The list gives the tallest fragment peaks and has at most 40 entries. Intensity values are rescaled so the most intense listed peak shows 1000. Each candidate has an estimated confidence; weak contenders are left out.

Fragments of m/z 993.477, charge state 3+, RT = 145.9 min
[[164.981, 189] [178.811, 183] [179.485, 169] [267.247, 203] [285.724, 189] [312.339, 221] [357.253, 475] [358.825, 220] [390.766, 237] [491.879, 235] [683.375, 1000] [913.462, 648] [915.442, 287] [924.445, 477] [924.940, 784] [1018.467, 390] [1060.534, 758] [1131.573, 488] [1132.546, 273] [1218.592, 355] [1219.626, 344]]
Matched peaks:
357.253	y3
683.375	y6
913.462	y8
915.442	y18-H2O++
924.445	y18++
924.940	y18++ 13C
1018.467	b9
1060.534	y9
1131.573	b10
1218.592	y11
Call: DDGLEDLLFLPSGTTDASAFTEPNDPLK, fairly confident
Modifications: none
Explained intensity: 70%
Backbone bonds with an ion: 7 of 27

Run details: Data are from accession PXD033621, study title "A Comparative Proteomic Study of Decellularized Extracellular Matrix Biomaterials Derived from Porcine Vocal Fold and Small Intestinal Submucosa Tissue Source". The specimen is from Sus scrofa. Conditions of this sample: material: vocal fold; treatment: decellularized. Cleavage enzyme: trypsin. Instrument: Orbitrap Fusion.